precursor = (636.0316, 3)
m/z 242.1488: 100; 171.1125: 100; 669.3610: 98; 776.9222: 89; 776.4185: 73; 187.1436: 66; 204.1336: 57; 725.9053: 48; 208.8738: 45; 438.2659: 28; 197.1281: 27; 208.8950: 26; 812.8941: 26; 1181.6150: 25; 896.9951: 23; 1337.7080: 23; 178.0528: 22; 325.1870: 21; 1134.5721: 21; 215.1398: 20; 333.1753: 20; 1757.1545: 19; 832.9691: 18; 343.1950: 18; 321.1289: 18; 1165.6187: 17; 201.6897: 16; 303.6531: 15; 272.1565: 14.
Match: LGALTIGVVTRPFTFEGK, very strong, 99%
Molecular formula: C89H144N22O24; Calculated monoisotopic mass: 1905.0724 Da; Precursor mass error: +0.3 ppm; Intensity explained: 76%; Bond coverage: 9 of 17; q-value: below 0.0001
Fragment ions:
  242.1488 b3
  171.1125 b2
  669.3610 y12 2+
  776.9222 y14 2+ isotope
  776.4185 y14 2+
  187.1436 internal LT-CO
  204.1336 y2
  725.9053 y13 2+
  438.2659 b5-H2O
  197.1281 internal LT-H2O
  1181.6150 y10
  896.9951 y17 2+
  1337.7080 y12
  215.1398 internal LT
  333.1753 y3
  832.9691 y15 2+
  343.1950 internal GALT

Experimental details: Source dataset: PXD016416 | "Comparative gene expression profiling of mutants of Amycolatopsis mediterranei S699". The sample analysed here came from Amycolatopsis mediterranei S699. The sample: material: cells. Digestion of the proteins employed trypsin. The peptides were measured on Q Exactive.